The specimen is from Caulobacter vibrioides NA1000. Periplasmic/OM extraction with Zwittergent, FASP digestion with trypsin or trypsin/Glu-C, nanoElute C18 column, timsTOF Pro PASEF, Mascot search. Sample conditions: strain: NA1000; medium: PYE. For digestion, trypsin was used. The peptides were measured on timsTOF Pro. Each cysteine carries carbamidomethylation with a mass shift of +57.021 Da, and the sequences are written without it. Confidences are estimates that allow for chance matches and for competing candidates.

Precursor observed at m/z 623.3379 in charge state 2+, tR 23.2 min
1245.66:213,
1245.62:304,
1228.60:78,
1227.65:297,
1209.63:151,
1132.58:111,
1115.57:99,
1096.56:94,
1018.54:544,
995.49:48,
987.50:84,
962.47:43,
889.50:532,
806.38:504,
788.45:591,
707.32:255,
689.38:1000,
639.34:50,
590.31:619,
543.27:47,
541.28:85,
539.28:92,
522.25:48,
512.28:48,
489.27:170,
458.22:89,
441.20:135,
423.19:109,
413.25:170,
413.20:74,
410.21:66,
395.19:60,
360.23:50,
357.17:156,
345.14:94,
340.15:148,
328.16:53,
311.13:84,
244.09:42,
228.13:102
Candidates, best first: {"LNETVVTEGGVK": "99%"}
Modified residues: none
Molecular formula: C53H92N14O20
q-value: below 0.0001
Source protein: NAD(P) transhydrogenase subunit alpha part 1 (CCNA_03414, A0A0H3CC88)
Organism: Caulobacter vibrioides
Residues the ladder does not order: G9-K12
Ion assignments: b2 at 228.13, NE internal at 244.09, b3-NH3 at 340.15, NET internal at 345.14, b3 at 357.17, y4 at 360.23, b4-NH3 at 441.20, b4 at 458.22, y5 at 489.27, b5-H2O at 539.28, y6 at 590.31, b6-NH3 at 639.34, y7 at 689.38, y8 at 788.45, y9 at 889.50, y10 at 1018.54, y11-NH3 at 1115.57, y11 at 1132.58, parent at 1245.66